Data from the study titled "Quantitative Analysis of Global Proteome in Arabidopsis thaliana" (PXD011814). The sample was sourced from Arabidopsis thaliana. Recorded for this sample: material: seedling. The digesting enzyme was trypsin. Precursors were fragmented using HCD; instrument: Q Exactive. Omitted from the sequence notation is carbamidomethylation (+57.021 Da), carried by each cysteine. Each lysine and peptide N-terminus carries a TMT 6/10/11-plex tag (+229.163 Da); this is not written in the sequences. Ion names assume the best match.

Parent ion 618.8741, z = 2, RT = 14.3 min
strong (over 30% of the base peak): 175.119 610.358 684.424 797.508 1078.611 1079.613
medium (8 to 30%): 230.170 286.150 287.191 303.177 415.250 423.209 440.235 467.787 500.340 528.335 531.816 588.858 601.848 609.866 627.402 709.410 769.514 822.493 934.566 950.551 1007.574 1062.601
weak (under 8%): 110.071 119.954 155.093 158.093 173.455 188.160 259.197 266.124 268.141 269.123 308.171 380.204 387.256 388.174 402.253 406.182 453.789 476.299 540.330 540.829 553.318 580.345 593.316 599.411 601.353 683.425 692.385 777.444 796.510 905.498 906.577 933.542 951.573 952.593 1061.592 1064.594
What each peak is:
110.071 imm(H)
158.093 y1-NH3+
175.119 y1+
230.170 tag ion
259.197 a1+
266.124 int. HQ
286.150 y2-NH3+
287.191 b1+
303.177 y2+
308.171 int. GIH
387.256 a2+
415.250 b2+
423.209 y3-NH3+
440.235 y3+
467.787 b7++
500.340 a3+
528.335 b3+
531.816 b8++
553.318 y4+
593.316 y5-NH3+
599.411 a4+
609.866 precursor-H2O++
610.358 precursor-NH3++
627.402 b4+
684.424 b5+
692.385 y6-NH3+
709.410 y6+
769.514 a6+
797.508 b6+
822.493 y7+
906.577 a7+
934.566 b7+
950.551 y8+
Shortlist:
  GQIVGIHQR | almost certain
PTMs: only the fixed ones
Calculated monoisotopic mass: 1235.7301 Da
Error: +2.8 ppm
Bond coverage: 8 of 8
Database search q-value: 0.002
Neutral mass: 1235.734 Da